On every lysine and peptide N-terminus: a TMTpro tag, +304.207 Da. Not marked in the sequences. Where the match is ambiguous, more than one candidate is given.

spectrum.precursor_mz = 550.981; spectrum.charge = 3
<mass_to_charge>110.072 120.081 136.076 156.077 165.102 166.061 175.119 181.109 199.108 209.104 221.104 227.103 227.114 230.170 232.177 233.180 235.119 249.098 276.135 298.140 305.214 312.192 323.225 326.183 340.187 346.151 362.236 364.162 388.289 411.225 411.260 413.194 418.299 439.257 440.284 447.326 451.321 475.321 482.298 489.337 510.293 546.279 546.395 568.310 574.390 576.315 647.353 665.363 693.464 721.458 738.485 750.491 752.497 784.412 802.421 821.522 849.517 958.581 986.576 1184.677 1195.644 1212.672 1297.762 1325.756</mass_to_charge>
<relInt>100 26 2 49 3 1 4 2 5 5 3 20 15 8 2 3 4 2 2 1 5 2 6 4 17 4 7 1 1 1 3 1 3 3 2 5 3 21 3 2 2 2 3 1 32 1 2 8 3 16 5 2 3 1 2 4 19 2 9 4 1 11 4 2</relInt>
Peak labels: 110.072 = Imm-H | 120.081 = Imm-F | 156.077 = y1 | 199.108 = int. PE-CO | 209.104 = y2-H2O | 227.103 = int. PE | 227.114 = y2 | 235.119 = int. HP | 276.135 = int. FQ | 305.214 = whole tag | 326.183 = y3 | 340.187 = int. PEI | 346.151 = int. HPE-H2O | 362.236 = b1 | 364.162 = int. HPE | 413.194 = int. FQH | 439.257 = int. PEIV | 447.326 = a2 | 475.321 = b2 | 510.293 = int. PEIVA | 546.395 = a3 | 568.310 = y5 | 574.390 = b3 | 647.353 = y6-H2O | 665.363 = y6 | 693.464 = a4 | 721.458 = b4 | 784.412 = y7-H2O | 802.421 = y7 | 821.522 = a5 | 849.517 = b5 | 958.581 = a6 | 986.576 = b6 | 1184.677 = a8 | 1195.644 = b8-NH3 | 1212.672 = b8 | 1297.762 = a9 | 1325.756 = b9
Possible peptides:
1) GIVFQHPEIVAH 99%
Monoisotopic mass: 1649.9214 Da
Organism: Homo sapiens
Measured neutral mass: 1649.921 Da
Residues whose order the peaks leave open: none

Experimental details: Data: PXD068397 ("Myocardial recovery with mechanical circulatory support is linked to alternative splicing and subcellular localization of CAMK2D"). Source organism: Homo sapiens. The study seeks molecular signatures of myocardial recovery (reverse remodeling) after left ventricular assist device support in heart failure. Paired pre- and post-LVAD myocardial samples from responders and non-responders, plus non-failing control hearts, were profiled by RNA-seq and TMT proteomics and phosphoproteomics, with follow-up in rodent cardiomyocytes and engineered heart tissues. Proteins were digested with trypsin. Spectrometer: Q Exactive HF-X. Fragment peaks have been charge-reduced to 1+ wherever their charge could be determined.